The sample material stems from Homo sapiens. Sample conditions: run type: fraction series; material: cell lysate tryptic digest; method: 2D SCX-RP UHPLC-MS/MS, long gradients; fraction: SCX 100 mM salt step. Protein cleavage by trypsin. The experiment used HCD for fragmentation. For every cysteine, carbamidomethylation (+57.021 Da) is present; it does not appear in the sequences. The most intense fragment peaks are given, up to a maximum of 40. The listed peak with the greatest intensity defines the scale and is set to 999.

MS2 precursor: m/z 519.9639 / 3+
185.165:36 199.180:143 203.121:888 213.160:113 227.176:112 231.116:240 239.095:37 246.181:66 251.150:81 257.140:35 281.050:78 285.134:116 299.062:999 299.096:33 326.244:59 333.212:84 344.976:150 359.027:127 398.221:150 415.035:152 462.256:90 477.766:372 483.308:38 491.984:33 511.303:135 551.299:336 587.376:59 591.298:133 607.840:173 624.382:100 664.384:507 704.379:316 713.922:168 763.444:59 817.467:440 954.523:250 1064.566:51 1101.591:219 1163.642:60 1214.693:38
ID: MVLLFHLIEESVK
Confidence: 99%
Alternative assignments: none close
Modified residues: none; Error: +4.0 ppm; Matched intensity: 72%; Cleavages seen: 11 of 12; Protein's organism: Homo sapiens; Order not fixed by the main ion series: V12-K13
Marked peaks:
y2	246.181
y3	333.212
y4	462.256
y5	591.298
y6	704.379
y7	817.467
y8	954.523
y8^2+	477.766
y9	1101.591
y9^2+	551.299
y10^2+	607.840
y11^2+	664.384
y12^2+	713.922
b2	231.116
a2	203.121
VL-CO internal	185.165
LL-CO internal	199.180
VL internal	213.160
LL internal	227.176
HL internal	251.150
FH-CO internal	257.140
FH internal	285.134
VLL internal	326.244
LFH internal	398.221
LLFH internal	511.303